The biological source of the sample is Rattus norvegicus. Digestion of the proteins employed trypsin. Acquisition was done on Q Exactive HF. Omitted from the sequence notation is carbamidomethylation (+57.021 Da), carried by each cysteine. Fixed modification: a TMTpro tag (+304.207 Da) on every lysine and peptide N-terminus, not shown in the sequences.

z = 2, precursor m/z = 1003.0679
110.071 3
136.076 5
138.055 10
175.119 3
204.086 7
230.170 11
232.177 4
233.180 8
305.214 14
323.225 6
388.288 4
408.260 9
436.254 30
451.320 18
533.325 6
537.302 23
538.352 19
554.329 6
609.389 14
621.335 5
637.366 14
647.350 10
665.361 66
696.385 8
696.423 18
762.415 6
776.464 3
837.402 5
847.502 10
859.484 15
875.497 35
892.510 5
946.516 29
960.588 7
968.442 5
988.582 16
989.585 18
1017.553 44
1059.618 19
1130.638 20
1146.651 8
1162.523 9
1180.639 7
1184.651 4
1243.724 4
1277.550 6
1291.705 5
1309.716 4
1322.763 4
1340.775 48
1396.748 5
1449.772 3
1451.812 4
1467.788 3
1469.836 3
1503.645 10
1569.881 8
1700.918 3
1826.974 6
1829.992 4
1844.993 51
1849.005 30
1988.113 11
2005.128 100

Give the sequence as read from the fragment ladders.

The precursor m/z of 1003.0679 at charge 2+ translates to a neutral mass of 2004.121 Da.

y-ion series, C-terminus onward, starting at 19.018 (water plus a proton):
y1 451.320: +432.302 = K(+304.21)
y2 538.352: +87.032 = S
y3 609.389: +71.037 = A
y4 696.423: +87.034 = S
y5 859.484: +163.061 = Y
y6 946.516: +87.032 = S
y7 1017.553: +71.037 = A
y8 1130.638: +113.085 = L/I
y9 1243.724: +113.086 = L/I
y10 1340.775: +97.051 = P
y12 1569.881: +229.106 = a gap that fits Q + T (order open)
MH+ - last y ion: 435.25 = M with the terminal +304.21

Reading the b ions from the N-terminus, with a proton (1.007) as the start:
b1 436.254: +435.247 = M with the terminal +304.21
b2 537.302: +101.048 = T
b3 665.361: +128.059 = Q
b4 762.415: +97.054 = P
b5 875.497: +113.082 = L/I
b6 988.582: +113.085 = L/I
b7 1059.618: +71.036 = A
b8 1146.651: +87.033 = S
b9 1309.716: +163.065 = Y
b10 1396.748: +87.032 = S
b11 1467.788: +71.040 = A
Going from the last b ion to the whole peptide (MH+ minus water): 519.33 = a gap that fits K(+304.21) + S (order open)

The spectrum is assigned to MTQPLIASYSASK, calculated mass 2004.121 Da. The masses do not tell L from I, so that choice is not read from the ladders.

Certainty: very high, 99%
Peak labels: 2005.13: precursor | 665.36: b3 | 1340.78: y10 | 1017.55: y7 | 875.50: b5 | 436.25: b1 | 946.52: y6 | 537.30: b2 | 1130.64: y8 | 538.35: y2 | 1059.62: b7 | 696.42: y4 | 989.59: b6 isotope | 451.32: y1 | 988.58: b6 | 859.48: y5 | 305.21: whole tag | 637.37: a3 | 609.39: y3 | 647.35: b3-H2O | 847.50: a5 | 408.26: a1 | 1146.65: b8 | 1569.88: y12 | 960.59: a6 | 762.42: b4 | 1396.75: b10 | 1291.71: b9-H2O | 136.08: Y immonium | 1309.72: b9 | 1243.72: y9 | 1451.81: y11-NH3 | 1322.76: y10-H2O | 1467.79: b11 | 1449.77: b11-H2O